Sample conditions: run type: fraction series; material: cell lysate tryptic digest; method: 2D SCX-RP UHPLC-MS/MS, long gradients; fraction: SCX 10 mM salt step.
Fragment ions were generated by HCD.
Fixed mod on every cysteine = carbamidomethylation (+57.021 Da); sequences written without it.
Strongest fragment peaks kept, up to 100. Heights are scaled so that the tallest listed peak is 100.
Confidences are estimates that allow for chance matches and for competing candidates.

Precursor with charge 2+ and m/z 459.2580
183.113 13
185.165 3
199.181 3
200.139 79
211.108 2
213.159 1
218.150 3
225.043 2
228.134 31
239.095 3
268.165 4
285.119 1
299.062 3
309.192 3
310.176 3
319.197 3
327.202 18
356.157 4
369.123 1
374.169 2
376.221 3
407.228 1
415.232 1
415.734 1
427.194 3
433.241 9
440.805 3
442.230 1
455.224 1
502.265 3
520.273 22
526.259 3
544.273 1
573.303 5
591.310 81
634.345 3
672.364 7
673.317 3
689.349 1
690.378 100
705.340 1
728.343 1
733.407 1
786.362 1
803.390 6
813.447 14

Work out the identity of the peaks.
218.150: y2 +AK | 319.197: y3 +T | 376.221: y4 +G | 433.241: y5 +G | 520.273: y6 +S | 591.310: y7 +A | 690.378: y8 +V | 228.134: b2 +NL | 327.202: b3 +V | 415.232: y5-H2O | 502.265: y6-H2O | 573.303: y7-H2O | 672.364: y8-H2O | 211.108: b2-NH3 | 309.192: b3-H2O | 310.176: b3-NH3 | 200.139: a2 | 185.165: internal LV-CO | 213.159: internal LV

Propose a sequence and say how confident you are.
NLVASGGTAK, probability 0.99

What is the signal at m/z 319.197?
The ion y3 gives the peak at m/z 319.197; it corresponds to the last 3 residues (TAK), charge 1+.

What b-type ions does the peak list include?
b2 and b3.